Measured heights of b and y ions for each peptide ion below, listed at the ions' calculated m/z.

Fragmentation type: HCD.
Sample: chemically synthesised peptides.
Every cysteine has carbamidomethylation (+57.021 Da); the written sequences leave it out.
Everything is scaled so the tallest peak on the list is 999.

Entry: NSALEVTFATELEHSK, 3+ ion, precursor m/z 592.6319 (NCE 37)
147.113=330 = y1,202.082=749 = b2,234.145=240 = y2
273.119=480 = b3,371.204=819 = y3,386.203=80 = b4
422.214=90 = y7^2+,500.246=390 = y4,613.330=500 = y5
614.314=100 = b6,742.373=350 = y6,843.421=769 = y7
914.458=999 = y8,1061.526=509 = y9,1162.574=509 = y10
1163.558=100 = b11,1261.642=270 = y11

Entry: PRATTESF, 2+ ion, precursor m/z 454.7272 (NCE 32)
166.086=999 = y1,253.118=410 = y2,254.161=70 = b2
325.198=30 = b3,328.672=40 = b6^2+,426.246=120 = b4
527.294=230 = b5,656.336=779 = b6,743.368=280 = b7

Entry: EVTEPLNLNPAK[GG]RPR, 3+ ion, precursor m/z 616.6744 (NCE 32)
175.119=10 = y1,229.118=40 = b2,272.172=20 = y2
330.166=20 = b3,419.754=20 = y6^2+,476.775=30 = y7^2+
533.317=30 = y8^2+,590.339=130 = y9^2+,646.881=100 = y10^2+
695.407=999 = y11^2+,759.929=110 = y12^2+,810.452=460 = y13^2+
838.501=30 = y6,859.987=10 = y14^2+

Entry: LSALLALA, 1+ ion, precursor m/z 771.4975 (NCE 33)
201.123=54 = b2,203.139=135 = y2,272.160=891 = b3
385.245=999 = b4,498.329=297 = b5,569.366=607 = b6
682.450=40 = b7

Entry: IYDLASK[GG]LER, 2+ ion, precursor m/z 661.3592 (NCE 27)
175.119=80 = y1,277.155=230 = b2,304.162=100 = y2
392.182=569 = b3,409.230=30 = y6^2+,417.246=90 = y3
465.772=40 = y7^2+,505.266=60 = b4,523.285=130 = y8^2+
576.303=80 = b5,604.817=290 = y9^2+,659.383=120 = y4
663.335=20 = b6,746.416=579 = y5,817.453=669 = y6
905.473=40 = b7,930.537=320 = y7,1018.557=30 = b8
1045.564=999 = y8,1147.599=30 = b9,1208.627=180 = y9

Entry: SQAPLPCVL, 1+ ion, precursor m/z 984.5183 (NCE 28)
216.098=40 = b2,287.135=80 = b3,384.188=50 = b4
391.201=20 = y3,488.254=999 = y4,497.272=100 = b5
594.325=10 = b6,601.338=40 = y5,698.391=410 = y6
754.355=40 = b7,769.428=120 = y7,853.424=80 = b8

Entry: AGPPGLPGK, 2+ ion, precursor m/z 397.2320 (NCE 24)
129.066=30 = b2,147.113=10 = y1,204.134=10 = y2
226.119=30 = b3,284.676=50 = y6^2+,301.187=120 = y3
333.203=999 = y7^2+,361.713=30 = y8^2+,471.293=30 = y5
493.277=20 = b6,568.345=340 = y6,665.398=70 = y7
722.420=20 = y8